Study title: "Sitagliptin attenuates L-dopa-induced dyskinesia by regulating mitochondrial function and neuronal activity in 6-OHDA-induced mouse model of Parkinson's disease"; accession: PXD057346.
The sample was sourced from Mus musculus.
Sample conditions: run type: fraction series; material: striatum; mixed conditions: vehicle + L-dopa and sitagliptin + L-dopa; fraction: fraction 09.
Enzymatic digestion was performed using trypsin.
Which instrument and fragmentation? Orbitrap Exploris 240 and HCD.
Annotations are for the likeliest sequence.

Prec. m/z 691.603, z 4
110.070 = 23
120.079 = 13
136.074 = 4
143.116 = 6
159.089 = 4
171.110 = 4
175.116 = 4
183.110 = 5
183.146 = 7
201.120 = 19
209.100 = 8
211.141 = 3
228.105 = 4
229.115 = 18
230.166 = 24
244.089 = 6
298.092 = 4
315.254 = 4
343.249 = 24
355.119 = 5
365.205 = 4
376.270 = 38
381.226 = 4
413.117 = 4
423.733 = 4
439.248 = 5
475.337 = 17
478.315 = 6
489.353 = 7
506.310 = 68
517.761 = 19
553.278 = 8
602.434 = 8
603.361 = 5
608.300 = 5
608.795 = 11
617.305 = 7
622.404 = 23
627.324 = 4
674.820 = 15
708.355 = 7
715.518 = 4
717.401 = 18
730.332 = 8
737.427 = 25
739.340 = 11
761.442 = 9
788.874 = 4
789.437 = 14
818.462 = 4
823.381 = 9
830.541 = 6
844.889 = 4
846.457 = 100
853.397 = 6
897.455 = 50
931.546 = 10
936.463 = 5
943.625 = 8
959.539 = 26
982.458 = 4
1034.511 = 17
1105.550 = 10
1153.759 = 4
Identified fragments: 376.270 (y1), 475.337 (y2), 622.404 (y3), 737.427 (y4), 897.455 (y5), 1034.511 (y6), 517.761 (y6++), 1105.550 (y7), 553.278 (y7++), 617.305 (y8++), 674.820 (y9++), 739.340 (y10++), 788.874 (y11++), 853.397 (y12++), 343.249 (b1), 506.310 (b2), 603.361 (b3), 789.437 (b4), 846.457 (b5), 959.539 (b6), 608.300 (y8-H2O++), 608.795 (y8-NH3++), 730.332 (y10-H2O++), 315.254 (a1), 478.315 (a2), 761.442 (a4), 818.462 (a5), 931.546 (a6), 143.116 (internal GI-CO), 171.110 (internal GI), 201.120 (internal VE-CO), 209.100 (internal AH), 229.115 (internal VE), 244.089 (internal N[Deamidated]Q), 298.092 (internal HC[Carbamidomethyl]), 413.117 (internal HC[Carbamidomethyl]D), 110.070 (imm(H)), 120.079 (imm(F)), 136.074 (imm(Y)), 159.089 (imm(W)), 230.166 (intact tag)
Call: [TMT6plex]-LYPWGIVEVEN[Deamidated]QAHC[Carbamidomethyl]DFVK[TMT6plex]
Confidence: fairly high
Elemental formula: C122[13C]8H193N27[15N]2O35S
Calculated monoisotopic mass: 2762.4144 Da
Intensity explained: 84%
Bonds covered: 18 of 18
Neutral mass: 2762.383 Da
Residues whose order the peaks leave open: none